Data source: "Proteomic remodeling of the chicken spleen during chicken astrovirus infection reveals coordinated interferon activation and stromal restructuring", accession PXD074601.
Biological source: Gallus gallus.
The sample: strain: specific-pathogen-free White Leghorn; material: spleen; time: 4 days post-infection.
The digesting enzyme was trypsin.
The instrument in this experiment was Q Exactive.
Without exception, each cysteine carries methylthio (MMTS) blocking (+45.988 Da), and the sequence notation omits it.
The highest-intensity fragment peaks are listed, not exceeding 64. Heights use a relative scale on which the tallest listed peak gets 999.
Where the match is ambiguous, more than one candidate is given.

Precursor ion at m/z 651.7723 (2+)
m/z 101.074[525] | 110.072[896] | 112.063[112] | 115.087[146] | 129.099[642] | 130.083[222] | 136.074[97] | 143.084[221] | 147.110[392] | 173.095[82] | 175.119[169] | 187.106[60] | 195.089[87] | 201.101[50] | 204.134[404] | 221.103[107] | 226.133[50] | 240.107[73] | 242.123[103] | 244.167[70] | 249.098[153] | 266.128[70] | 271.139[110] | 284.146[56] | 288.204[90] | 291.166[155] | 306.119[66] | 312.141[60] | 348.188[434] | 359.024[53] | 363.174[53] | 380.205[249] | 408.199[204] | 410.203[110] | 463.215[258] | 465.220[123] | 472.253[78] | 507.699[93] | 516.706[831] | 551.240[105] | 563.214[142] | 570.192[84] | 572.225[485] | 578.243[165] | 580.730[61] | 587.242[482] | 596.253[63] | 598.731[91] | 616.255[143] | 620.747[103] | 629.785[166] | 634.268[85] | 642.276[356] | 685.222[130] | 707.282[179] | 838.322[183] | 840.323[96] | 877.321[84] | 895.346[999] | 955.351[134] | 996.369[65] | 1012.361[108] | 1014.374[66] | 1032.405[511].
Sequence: AAQHGMEDDGSGK, secure
Mods: none
Monoisotopic mass: 1301.5306 Da
Precursor mass error: -0.4 ppm
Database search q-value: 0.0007
Source protein: Gelsolin (GSN, O93510)
Location: 430-442
Organism: Gallus gallus
Termini: one end was not made by the enzyme
Residues whose order the peaks leave open: G12-K13
Explained peaks: {"204.134": "y2", "291.166": "y3", "348.188": "y4", "463.215": "y5", "578.243": "y6", "707.282": "y7", "838.322": "y8", "895.346": "y9", "1032.405": "y10", "516.706": "y10++", "580.730": "y11++", "616.255": "y12++", "143.084": "b2", "271.139": "b3", "408.199": "b4", "465.220": "b5", "596.253": "b6", "840.323": "b8", "955.351": "b9", "187.106": "y2-NH3", "507.699": "y10-H2O++", "572.225": "y11-NH3++", "115.087": "a2", "380.205": "a4", "195.089": "internal HG", "110.072": "H immonium"}